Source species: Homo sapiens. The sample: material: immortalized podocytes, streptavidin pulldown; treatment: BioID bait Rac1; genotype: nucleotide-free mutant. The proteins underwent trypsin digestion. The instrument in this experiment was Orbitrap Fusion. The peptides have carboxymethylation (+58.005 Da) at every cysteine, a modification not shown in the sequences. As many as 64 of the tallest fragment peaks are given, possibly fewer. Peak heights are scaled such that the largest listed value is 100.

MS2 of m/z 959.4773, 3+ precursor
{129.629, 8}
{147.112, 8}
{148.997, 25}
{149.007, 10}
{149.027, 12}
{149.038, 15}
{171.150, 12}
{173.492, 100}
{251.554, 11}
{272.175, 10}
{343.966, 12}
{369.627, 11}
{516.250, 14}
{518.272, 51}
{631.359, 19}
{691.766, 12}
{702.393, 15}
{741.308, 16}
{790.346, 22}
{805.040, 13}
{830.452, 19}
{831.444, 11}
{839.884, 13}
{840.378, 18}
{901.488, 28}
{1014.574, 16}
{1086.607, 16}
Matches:
- VVCGVSEQTTCQEVVIALAQAIGQTGR (prob. 90%)
Chemical formula: C119H202N34O44S2 | Monoisotopic mass: 2875.4056 Da | Backbone bonds with an ion: 7 of 26 | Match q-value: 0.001 | From protein: Ras association domain-containing protein 7 (RASSF7, Q02833) | Protein positions: 20-46 | Organism: Homo sapiens | Neutral mass: 2875.410 Da | Order not shown by the fragments: V1-V5, S6-A17, G23-R27
Assignments:
{129.629, 8} [unassigned]
{147.112, 8} [unassigned]
{148.997, 25} [unassigned]
{149.007, 10} [unassigned]
{149.027, 12} [unassigned]
{149.038, 15} [unassigned]
{171.150, 12} [a2]
{173.492, 100} [unassigned]
{251.554, 11} [unassigned]
{272.175, 10} [unassigned]
{343.966, 12} [unassigned]
{369.627, 11} [unassigned]
{516.250, 14} [b5]
{518.272, 51} [y5]
{631.359, 19} [y6]
{691.766, 12} [unassigned]
{702.393, 15} [y7]
{741.308, 16} [unassigned]
{790.346, 22} [unassigned]
{805.040, 13} [unassigned]
{830.452, 19} [y8]
{831.444, 11} [unassigned]
{839.884, 13} [unassigned]
{840.378, 18} [unassigned]
{901.488, 28} [y9]
{1014.574, 16} [y10]
{1086.607, 16} [unassigned]